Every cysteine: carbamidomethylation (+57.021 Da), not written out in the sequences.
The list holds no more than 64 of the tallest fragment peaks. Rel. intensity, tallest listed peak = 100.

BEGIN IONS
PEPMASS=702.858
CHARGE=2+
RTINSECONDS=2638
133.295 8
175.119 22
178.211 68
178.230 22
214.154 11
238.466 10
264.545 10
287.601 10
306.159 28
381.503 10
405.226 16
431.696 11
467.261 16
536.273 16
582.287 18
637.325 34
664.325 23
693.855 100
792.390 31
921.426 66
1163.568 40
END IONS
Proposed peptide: QLK[GG]EQQMVMR (firm, 99%)
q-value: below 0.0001
Neutral mass: 1403.701 Da
Peaks accounted for:
ion	m/z
parent-H2O(2+)	693.855
y7	921.426
y8	1163.568
y6	792.390
y2	306.159
y5	664.325
y1	175.119
y8(2+)	582.287
b3-NH3	467.261
y4	536.273
y3	405.226
a2	214.154

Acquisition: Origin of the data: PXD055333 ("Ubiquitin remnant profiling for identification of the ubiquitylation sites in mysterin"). Sample organism: Homo sapiens. Sample details: strain: HEK293T; material: cells; genotype: mysterin RING finger and RZ finger mutant (H4014N/H4509A) overexpression; extract: K-ε-GG ubiquitin remnant peptide enrichment. Cleaved with trypsin. Run on Orbitrap Fusion Lumos, fragmented with HCD.